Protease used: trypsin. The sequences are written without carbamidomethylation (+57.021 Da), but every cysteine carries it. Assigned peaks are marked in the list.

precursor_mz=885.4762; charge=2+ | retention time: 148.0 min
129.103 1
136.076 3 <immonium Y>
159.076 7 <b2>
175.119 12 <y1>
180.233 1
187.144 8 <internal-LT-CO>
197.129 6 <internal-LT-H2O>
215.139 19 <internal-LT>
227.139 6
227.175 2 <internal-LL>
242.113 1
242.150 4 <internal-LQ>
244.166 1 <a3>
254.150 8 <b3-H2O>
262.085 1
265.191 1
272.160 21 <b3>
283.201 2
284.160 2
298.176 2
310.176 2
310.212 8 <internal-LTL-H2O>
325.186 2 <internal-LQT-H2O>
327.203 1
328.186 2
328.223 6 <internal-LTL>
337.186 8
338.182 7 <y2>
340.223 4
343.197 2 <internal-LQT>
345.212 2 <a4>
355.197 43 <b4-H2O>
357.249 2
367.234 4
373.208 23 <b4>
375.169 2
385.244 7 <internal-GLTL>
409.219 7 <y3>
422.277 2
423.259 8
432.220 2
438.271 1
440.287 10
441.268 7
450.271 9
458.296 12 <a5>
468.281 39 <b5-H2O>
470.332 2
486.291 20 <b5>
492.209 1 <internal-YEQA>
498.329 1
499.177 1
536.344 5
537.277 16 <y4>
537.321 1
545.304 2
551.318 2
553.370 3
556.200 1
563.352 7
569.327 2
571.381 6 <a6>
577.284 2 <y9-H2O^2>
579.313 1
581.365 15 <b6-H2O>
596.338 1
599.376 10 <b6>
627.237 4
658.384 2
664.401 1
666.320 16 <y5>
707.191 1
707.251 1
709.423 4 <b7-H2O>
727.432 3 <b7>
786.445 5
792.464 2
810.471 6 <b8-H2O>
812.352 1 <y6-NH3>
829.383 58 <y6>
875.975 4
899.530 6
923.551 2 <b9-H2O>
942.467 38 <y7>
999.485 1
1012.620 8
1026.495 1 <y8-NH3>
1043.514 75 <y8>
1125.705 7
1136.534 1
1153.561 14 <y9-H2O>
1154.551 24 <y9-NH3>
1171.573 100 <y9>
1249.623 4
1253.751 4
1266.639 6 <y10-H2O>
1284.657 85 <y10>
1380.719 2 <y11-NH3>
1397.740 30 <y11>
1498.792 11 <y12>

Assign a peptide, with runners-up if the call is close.
TGLTLLQTIYEQAYR (confidence 0.99)

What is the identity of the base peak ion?
The peak at m/z 1171.573 is y9: the last 9 residues (QTIYEQAYR), charge 1+.